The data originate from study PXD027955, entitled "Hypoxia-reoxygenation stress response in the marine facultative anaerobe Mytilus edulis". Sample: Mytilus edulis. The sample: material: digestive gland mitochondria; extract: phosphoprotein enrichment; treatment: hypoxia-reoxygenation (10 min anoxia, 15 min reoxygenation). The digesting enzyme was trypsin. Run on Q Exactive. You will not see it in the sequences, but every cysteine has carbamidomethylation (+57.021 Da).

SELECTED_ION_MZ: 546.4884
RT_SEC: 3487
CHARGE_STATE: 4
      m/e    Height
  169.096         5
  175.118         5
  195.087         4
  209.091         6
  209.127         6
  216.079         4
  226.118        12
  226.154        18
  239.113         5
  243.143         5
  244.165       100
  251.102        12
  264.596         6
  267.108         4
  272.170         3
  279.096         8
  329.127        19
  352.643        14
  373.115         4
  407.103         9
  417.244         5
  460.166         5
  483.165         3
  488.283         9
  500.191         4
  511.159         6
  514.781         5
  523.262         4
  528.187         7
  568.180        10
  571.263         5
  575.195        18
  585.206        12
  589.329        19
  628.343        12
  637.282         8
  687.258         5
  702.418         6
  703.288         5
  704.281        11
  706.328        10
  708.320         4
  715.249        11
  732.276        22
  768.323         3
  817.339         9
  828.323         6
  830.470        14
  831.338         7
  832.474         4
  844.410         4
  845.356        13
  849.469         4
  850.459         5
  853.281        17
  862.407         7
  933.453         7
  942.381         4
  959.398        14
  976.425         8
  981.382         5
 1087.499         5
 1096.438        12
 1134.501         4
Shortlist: {"CTEHGFINKPACMDYDPK": "99%"}
Modified residues: only the fixed ones
Formula: C93H139N25O30S3
Monoisotopic mass: 2181.9282 Da
Mass error: -1.7 ppm
Explained intensity: 51%
Bonds covered: 11 of 17
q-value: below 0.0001
Neutral mass: 2181.924 Da
Stretches of unproven order: C1-H4, A11-C12, Y15-D16, P17-K18
Matched peaks: 244.17 is y2; 637.28 is y5; 768.32 is y6; 500.19 is y8(2+); 1096.44 is y9; 528.19 is b4; 264.60 is b4(2+); 585.21 is b5; 732.28 is b6; 845.36 is b7; 959.40 is b8; 1087.50 is b9; 708.32 is b12(2+); 831.34 is b14(2+); 226.15 is y2-18; 981.38 is y8-18; 373.12 is b3-18; 942.38 is b8-17; 704.28 is a6; 329.13 is internal PAC; 407.10 is internal CMD; 460.17 is internal PACM; 575.20 is internal PACMD